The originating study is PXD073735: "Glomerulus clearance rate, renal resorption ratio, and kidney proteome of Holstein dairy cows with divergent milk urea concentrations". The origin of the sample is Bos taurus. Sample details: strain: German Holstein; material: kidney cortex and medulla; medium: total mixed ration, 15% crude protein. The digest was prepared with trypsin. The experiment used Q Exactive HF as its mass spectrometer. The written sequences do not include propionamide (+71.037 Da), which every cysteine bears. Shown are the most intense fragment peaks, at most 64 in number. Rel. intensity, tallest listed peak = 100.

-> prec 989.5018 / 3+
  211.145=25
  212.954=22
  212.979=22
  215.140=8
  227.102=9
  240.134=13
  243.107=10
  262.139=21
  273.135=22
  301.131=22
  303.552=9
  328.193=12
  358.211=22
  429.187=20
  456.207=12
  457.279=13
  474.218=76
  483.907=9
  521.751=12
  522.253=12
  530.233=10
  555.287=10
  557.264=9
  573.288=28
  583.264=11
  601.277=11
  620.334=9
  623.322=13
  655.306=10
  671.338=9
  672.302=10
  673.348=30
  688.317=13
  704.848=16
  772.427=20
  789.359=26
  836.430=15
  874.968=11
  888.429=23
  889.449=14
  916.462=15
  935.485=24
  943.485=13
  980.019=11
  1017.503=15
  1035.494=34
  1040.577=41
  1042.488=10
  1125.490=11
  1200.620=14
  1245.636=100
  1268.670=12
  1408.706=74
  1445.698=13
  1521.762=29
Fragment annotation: 262.139 = y2 +DK, 474.218 = y4 +PD, 573.288 = y5 +V, 688.317 = y6 +D, 789.359 = y7 +T, 888.429 = y8 +V, 1035.494 = y9 +F, 1245.636 = y11 +PI, 623.322 = y11²⁺, 1408.706 = y12 +Y, 704.848 = y12²⁺, 1521.762 = y13 +I, 874.968 = y15²⁺ +NL, 889.449 = y25³⁺, 301.131 = b2 +NW, 429.187 = b3 +Q, 530.233 = b4 +T, 601.277 = b5 +A, 672.302 = b6 +A, 1445.698 = b14, 456.207 = y4-H2O, 555.287 = y5-H2O, 1017.503 = y9-H2O, 583.264 = b5-H2O, 1042.488 = b10-H2O, 273.135 = a2, 211.145 = int(PI), 358.211 = int(PIF), 457.279 = int(PIFV)
Peptide matches:
1. NWQTAATSLSASNLIYPIFVTDVPDDK	confident, 99%
Modified residues: none
Formula: C134H204N32O44
Calculated mass: 2965.4709 Da
Bonds covered: 16 of 26
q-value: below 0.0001
Measured neutral mass: 2965.484 Da
Residues whose order the peaks leave open: N1-W2, T7-S12, N13-L14, P17-I18, P24-D25, D26-K27